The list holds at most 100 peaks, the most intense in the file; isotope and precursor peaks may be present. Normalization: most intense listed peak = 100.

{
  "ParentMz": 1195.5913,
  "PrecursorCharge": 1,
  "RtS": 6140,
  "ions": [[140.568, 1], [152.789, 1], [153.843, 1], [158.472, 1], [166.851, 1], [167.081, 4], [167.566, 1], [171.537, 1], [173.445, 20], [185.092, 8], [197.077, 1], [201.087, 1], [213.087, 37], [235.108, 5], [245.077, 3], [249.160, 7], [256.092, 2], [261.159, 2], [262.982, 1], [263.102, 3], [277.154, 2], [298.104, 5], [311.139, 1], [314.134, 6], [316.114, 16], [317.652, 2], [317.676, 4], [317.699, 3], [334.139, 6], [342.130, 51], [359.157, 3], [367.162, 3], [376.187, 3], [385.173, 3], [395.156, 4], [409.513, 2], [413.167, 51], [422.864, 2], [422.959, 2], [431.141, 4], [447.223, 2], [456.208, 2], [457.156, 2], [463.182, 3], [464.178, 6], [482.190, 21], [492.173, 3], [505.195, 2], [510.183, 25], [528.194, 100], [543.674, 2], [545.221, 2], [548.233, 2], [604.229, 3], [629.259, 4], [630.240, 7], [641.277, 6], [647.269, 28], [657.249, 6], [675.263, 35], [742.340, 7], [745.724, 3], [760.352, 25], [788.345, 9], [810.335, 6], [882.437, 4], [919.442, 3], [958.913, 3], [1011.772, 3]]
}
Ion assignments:
b3: 316.114
b4: 431.141
b5: 528.194
b6: 641.277
b7: 788.345
y2-H2O: 277.154
b5-H2O: 510.183
a7: 760.352
int EDP: 342.130
int AEDP: 413.167
Peptide call: DAEDPLFILY, probable, 85%; or something else, unlikely, 15%
PTMs: none
Molecular formula: C57H82N10O18
Calculated monoisotopic mass: 1194.5809 Da
Precursor error: +2.6 ppm
Source protein: Acetyl-coenzyme A synthetase, cytoplasmic (ACSS2, Q9NR19)
Residues: 306-315
Taxon: Homo sapiens
Measured neutral mass: 1194.584 Da
Order taken from the database: D1-E3, I8-Y10

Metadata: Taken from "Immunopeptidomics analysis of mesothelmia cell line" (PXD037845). The sample is from Homo sapiens. Digestion enzyme: none used. Instrument | Orbitrap Fusion.